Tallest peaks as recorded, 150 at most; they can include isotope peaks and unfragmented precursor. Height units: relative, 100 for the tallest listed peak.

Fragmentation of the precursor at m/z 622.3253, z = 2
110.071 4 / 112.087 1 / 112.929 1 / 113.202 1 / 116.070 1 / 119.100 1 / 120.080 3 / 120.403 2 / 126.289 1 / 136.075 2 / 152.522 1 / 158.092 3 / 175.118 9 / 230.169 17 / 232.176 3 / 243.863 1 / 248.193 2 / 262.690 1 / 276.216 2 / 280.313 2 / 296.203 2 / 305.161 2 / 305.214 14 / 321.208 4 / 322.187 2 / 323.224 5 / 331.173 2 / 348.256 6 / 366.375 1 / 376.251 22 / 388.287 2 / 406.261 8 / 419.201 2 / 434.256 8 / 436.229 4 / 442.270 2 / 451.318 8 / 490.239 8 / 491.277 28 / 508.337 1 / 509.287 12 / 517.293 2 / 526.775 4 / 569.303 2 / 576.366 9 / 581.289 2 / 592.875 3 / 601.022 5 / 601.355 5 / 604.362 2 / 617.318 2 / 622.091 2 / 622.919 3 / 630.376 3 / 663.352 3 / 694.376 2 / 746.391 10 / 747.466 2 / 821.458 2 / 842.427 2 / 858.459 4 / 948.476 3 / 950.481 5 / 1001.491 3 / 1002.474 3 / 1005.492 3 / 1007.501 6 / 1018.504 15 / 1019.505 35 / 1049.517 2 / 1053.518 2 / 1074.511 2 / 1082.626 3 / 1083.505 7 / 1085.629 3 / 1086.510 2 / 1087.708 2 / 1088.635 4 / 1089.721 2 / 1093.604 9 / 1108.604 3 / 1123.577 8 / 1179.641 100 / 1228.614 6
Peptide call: [TMTpro]-EM[Oxidation]INNFR
Confidence in the match: 90%
Modified residues: a TMTpro tag on the N-terminus and oxidation on M2
Elemental formula: C47[13C]7H87N13[15N]2O16S
Monoisotopic mass: 1242.6351 Da
Error: +0.7 ppm
Share of listed intensity explained: 17%
Stretches of unproven order: none
Explained peaks:
  175.12 y1
  322.19 y2
  436.23 y3
  663.35 y5
  434.26 b1
  581.29 b2
  694.38 b3
  158.09 y1-NH3
  305.16 y2-NH3
  419.20 y3-NH3
  746.39 y6-CH4SO
  517.29 b2-CH4SO
  630.38 b3-CH4SO
  858.46 b5-CH4SO
  406.26 a1
  112.09 imm(R-NH3)
  120.08 imm(F)
  305.21 whole tag

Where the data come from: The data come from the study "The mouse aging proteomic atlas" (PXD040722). The sample was taken from Mus musculus. Sample conditions: strain: C57BL/6J; genotype: wild type; mixed in run: ages 6, 15, 24 and 30 months. Cleaved with trypsin. The measurements were made on Orbitrap Fusion Lumos.